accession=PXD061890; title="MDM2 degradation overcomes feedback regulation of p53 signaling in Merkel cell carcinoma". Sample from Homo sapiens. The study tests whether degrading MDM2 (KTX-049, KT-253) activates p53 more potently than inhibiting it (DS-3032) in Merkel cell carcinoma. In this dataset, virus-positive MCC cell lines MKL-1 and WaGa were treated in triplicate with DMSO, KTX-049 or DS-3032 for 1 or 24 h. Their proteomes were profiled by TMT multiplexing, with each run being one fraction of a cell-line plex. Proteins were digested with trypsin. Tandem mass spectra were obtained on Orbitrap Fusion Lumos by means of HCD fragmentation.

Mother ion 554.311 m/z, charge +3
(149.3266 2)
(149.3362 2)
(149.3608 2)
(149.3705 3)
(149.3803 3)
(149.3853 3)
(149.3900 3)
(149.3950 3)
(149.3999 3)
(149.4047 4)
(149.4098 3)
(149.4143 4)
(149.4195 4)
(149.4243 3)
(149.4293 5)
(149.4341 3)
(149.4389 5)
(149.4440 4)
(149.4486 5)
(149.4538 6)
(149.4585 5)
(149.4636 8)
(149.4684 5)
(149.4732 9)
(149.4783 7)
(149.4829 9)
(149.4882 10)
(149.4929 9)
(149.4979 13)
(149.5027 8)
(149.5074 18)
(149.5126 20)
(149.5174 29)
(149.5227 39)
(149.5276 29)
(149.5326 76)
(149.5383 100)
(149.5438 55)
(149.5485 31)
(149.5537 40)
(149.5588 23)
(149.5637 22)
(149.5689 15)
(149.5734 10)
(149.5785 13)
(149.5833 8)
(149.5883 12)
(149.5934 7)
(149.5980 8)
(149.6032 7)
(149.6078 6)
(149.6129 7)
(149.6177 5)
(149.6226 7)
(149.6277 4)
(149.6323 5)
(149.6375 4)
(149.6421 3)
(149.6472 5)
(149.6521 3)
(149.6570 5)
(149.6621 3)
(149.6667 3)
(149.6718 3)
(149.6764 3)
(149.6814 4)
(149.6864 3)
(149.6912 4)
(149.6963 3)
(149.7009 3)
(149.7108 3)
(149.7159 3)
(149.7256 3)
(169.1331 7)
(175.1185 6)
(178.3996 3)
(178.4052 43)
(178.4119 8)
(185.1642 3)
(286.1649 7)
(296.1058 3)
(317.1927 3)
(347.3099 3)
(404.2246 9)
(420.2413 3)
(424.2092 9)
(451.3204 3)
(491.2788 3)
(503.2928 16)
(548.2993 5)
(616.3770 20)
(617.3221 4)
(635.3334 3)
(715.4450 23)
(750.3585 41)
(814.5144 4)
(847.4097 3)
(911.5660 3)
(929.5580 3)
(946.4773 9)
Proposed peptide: [TMTpro]-N[Deamidated]AGSDPVVIVSAAR 0.90
PTMs: a TMTpro tag on the N-terminus and deamidation on N1
Explained intensity: 15%
Backbone bonds with an ion: 12 of 13
Organism: Homo sapiens
Neutral mass: 1659.911 Da
Order not shown by the fragments: none
Ion assignments: y1 = 175.1185, y3 = 317.1927, y4 = 404.2246, b1 = 420.2413, b2 = 491.2788, y5 = 503.2928, b3 = 548.2993, y6 = 616.3770, b4-H2O = 617.3221, b4 = 635.3334, y7 = 715.4450, b5 = 750.3585, y8 = 814.5144, b6 = 847.4097, y9 = 911.5660, b7 = 946.4773